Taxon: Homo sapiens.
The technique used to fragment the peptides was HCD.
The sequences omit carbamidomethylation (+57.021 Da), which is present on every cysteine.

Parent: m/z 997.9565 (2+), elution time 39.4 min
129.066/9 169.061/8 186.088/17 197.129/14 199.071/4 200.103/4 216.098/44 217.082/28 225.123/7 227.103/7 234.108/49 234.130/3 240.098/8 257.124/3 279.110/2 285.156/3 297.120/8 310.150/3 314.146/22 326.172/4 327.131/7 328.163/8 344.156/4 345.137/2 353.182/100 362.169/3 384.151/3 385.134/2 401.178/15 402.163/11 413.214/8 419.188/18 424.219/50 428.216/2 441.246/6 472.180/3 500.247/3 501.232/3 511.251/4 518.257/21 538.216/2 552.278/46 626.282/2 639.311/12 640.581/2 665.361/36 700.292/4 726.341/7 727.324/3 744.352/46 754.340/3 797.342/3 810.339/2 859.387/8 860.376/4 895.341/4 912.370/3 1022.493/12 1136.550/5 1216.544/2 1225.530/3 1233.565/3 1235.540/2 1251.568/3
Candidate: (-17.03)-QLQAQIDNQNDPEVGQQS (very high, 99%)
PTMs: cyclisation to pyroglutamate on the N-terminus | Molecular formula: C81H127N25O34 | Monoisotopic mass: 1993.8977 Da | Explained intensity: 87% | Observed mass: 1993.898 Da
Interpreted peaks:
234.108: y2 +QS
362.169: y3 +Q
419.188: y4 +G
518.257: y5 +V
744.352: y7 +PE
859.387: y8 +D
225.123: b2 +(-17.03)-QL
353.182: b3 +Q
424.219: b4 +A
552.278: b5 +Q
665.361: b6 +I
1022.493: b9 +DNQ
1251.568: b11 +ND
216.098: y2-H2O
217.082: y2-NH3
344.156: y3-H2O
345.137: y3-NH3
401.178: y4-H2O
402.163: y4-NH3
500.247: y5-H2O
501.232: y5-NH3
726.341: y7-H2O
727.324: y7-NH3
197.129: a2
186.088: int. GQ
200.103: int. QA
227.103: int. PE
257.124: int. QQ
285.156: int. VGQ
314.146: int. GQQ
326.172: int. PEV
327.131: int. NDP
328.163: int. QAQ
413.214: int. VGQQ
428.216: int. AQID
441.246: int. LQAQ
472.180: int. DNQN
511.251: int. PEVGQ
639.311: int. PEVGQQ